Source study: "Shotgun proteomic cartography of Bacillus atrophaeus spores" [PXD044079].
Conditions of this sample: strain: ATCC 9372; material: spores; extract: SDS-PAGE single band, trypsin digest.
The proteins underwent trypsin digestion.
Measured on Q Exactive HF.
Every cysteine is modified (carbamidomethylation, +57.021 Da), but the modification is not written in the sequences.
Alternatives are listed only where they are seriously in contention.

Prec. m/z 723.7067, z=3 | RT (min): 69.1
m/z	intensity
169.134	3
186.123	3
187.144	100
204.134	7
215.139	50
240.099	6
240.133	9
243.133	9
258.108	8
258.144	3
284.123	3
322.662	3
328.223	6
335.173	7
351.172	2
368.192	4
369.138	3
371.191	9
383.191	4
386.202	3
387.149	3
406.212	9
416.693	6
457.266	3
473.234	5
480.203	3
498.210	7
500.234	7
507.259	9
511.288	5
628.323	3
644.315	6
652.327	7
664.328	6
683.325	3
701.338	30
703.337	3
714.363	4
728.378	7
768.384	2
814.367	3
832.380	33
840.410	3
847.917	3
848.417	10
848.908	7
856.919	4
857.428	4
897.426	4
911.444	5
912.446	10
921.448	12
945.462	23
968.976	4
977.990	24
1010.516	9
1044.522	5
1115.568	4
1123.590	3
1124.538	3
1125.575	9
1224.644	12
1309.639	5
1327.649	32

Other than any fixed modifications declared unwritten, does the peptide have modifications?
No, nothing to report.

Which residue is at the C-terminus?
Lysine, i.e. K.

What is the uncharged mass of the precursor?
The calculation (m/z − 1.00728) × 3 returns 2168.098 Da.

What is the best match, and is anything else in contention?
TIIEQEKPDAVIMGHTAMGK
P(correct): 99%
Competing matches: none

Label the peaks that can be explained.
y2 (204.13); y3 (335.17); y4 (406.21); y5 (507.26); y6 (644.32); y6(2+) (322.66); y7 (701.34); y7(2+) (351.17); y8 (832.38); y8(2+) (416.69); y9 (945.46); y9(2+) (473.23); y10 (1044.52); y11 (1115.57); y13 (1327.65); y13(2+) (664.33); y14(2+) (728.38); y16(2+) (856.92); y17(2+) (921.45); y18(2+) (977.99); y18(3+) (652.33); b2 (215.14); b3 (328.22); b4 (457.27); b6 (714.36); b10 (1125.58); b11 (1224.64); y2-18 (186.12); y7-18 (683.33); y8-18 (814.37); y13-18 (1309.64); y16-18(2+) (847.92); y16-17(2+) (848.42); y17-18(2+) (912.45); y18-18(2+) (968.98); a2 (187.14); internal EQ-18 (240.10); internal EK-18 (240.13); internal IE (243.13); internal EQ (258.11); internal EK (258.14); internal PDA (284.12); internal QEK-18 (368.19); internal EQE-18 (369.14); internal IEQ (371.19); internal PDAV (383.19); internal QEK (386.20); internal EQE (387.15); internal IEQE (500.23); y16(2+) isotope (857.43)